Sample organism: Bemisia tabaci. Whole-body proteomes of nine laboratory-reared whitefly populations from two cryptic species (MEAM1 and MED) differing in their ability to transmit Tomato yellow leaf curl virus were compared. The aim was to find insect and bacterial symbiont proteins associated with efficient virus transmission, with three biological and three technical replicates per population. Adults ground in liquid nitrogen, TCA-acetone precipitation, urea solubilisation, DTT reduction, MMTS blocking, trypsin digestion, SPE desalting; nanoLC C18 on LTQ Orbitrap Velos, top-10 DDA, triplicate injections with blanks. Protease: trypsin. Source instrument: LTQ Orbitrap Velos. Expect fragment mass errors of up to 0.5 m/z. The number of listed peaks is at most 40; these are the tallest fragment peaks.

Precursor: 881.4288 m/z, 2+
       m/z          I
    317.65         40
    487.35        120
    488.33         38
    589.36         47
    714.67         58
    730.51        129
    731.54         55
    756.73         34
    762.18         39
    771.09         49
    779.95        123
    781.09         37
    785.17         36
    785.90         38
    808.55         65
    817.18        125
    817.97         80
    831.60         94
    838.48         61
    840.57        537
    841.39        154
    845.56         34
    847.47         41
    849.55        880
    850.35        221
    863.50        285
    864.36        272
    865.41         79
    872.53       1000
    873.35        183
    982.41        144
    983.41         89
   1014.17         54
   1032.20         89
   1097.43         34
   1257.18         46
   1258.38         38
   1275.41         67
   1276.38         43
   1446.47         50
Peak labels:
y5	487.35
y7	730.51
y8	845.56
y9	982.41
y10	1097.43
y15++	817.18
b9	1032.20
b11	1275.41
b7-H2O	762.18
b9-H2O	1014.17
prec-H2O++	872.53
y5 M+1	488.33
y7 M+1	731.54
y9 M+1	983.41
b11 M+1	1276.38
Best candidate: EGFALM[Oxidation]DHDKDGIIGK (prob. 99%)
Modifications: oxidation on M6
Molecular formula: C76H120N20O26S
Protein match: EF-hand domain-containing protein (BEMITA_LOCUS13021, A0A9P0FA61)
Order not shown by the fragments: G2-M6, K10-D11, G12-K16